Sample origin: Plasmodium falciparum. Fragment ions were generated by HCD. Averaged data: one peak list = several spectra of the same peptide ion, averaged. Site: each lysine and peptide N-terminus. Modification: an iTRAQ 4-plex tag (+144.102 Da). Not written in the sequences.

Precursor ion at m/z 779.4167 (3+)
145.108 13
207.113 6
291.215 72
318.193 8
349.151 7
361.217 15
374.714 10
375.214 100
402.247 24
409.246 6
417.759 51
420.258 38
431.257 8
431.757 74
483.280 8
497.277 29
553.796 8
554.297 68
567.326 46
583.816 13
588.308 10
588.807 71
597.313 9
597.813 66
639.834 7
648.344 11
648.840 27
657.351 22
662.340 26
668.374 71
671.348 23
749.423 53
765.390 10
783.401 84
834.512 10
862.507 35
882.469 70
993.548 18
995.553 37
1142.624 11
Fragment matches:
y1	291.215
y2	420.258
y3	567.326
y4	668.374
y5	783.401
y6	882.469
y7	995.553
y8	1142.624
b3(2+)	318.193
b4	749.423
b4(2+)	375.214
b5	862.507
b5(2+)	431.757
b6	993.548
b6(2+)	497.277
b7(2+)	554.297
b8(2+)	597.813
b9(2+)	671.348
y2-18	402.247
y5-18	765.390
b8-18(2+)	588.807
b9-18(2+)	662.340
a5	834.512
internal NSF	349.151
whole tag	145.108
Candidates, best first:
* KSMNIMNSFLVDTFEK	99%
Modifications: only the fixed ones
Formula: C96[13C]9H170N23[15N]3O29S2
Bonds covered: 13 of 15
Order not fixed by the main ion series: K1-M3